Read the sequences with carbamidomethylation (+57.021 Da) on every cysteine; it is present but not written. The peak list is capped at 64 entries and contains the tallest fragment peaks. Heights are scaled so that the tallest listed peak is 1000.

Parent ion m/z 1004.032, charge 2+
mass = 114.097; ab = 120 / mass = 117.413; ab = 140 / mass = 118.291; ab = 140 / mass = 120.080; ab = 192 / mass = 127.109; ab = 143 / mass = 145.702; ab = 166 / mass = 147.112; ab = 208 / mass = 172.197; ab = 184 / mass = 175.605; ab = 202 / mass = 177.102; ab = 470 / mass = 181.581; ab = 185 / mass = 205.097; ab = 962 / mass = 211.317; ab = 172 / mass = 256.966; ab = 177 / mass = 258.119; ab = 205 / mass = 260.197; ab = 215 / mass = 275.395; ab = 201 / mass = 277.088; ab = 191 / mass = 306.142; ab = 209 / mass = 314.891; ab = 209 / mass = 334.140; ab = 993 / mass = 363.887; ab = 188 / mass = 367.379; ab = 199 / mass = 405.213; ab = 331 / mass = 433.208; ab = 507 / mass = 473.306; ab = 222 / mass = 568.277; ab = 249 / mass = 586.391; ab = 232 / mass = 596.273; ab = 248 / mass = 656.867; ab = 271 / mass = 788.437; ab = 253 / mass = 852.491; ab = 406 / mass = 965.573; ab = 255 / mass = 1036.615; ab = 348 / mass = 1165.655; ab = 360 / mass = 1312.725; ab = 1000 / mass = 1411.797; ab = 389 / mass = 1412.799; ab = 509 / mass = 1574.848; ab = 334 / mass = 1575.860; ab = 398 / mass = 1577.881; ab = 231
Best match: GFEVYVFEALHEIGGVLK (very high)
Elemental formula: C96H143N21O26
Theoretical neutral mass: 2006.0513 Da
Bonds covered: 13 of 17
Peak identities: 120.080 -> immonium F; 147.112 -> y1; 177.102 -> a2; 205.097 -> b2; 260.197 -> y2; 306.142 -> a3; 334.140 -> b3; 405.213 -> a4; 433.208 -> b4; 473.306 -> y5; 568.277 -> a5; 586.391 -> y6; 596.273 -> b5; 656.867 -> y12++; 852.491 -> y8; 965.573 -> y9; 1036.615 -> y10; 1165.655 -> y11; 1312.725 -> y12; 1411.797 -> y13; 1412.799 -> y13 13C; 1574.848 -> y14; 1575.860 -> y14 13C

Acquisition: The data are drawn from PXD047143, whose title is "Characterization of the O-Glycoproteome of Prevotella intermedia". Biological source: Prevotella intermedia ATCC 25611 = DSM 20706. Sample details: strain: ATCC 25611. Protease: trypsin. Analysis was carried out on Orbitrap Fusion Lumos.